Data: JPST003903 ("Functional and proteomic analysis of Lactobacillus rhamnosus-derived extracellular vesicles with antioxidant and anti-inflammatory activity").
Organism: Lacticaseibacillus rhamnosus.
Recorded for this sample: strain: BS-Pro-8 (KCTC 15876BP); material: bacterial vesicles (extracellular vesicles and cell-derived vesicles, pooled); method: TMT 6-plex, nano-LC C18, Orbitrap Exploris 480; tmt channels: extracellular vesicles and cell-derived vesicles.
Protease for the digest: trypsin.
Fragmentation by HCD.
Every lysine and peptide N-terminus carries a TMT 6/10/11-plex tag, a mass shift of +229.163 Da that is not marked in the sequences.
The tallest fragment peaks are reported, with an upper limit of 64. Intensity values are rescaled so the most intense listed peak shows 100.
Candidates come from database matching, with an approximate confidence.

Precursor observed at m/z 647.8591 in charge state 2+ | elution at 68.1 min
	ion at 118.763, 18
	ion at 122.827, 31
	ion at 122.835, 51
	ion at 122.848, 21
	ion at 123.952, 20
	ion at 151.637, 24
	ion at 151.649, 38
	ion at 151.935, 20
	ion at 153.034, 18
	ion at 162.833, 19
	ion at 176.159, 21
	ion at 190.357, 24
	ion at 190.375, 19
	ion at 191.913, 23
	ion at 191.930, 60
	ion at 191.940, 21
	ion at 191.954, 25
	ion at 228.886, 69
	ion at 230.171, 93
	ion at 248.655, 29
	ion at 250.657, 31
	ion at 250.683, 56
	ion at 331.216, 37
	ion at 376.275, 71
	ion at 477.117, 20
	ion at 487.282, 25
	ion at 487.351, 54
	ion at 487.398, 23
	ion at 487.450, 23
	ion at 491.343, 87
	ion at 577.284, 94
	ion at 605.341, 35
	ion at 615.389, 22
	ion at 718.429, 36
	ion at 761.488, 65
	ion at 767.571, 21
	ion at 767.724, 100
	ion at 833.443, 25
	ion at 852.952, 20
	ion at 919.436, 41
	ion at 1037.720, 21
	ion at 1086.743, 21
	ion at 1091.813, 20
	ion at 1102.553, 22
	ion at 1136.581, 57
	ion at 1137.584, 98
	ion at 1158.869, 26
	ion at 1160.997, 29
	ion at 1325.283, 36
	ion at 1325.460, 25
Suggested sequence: TMDIGGDK (98%)
Formula: C49[13C]8H97N11[15N]2O18S; Precursor mass error: +2.5 ppm; Share of listed intensity explained: 23%; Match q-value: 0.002; Organism: Lacticaseibacillus rhamnosus; Observed mass: 1293.704 Da
Annotation: 230.171: tag ion; 331.216: b1; 376.275: y1; 577.284: b3; 605.341: y4; 718.429: y5; 833.443: y6; 919.436: b7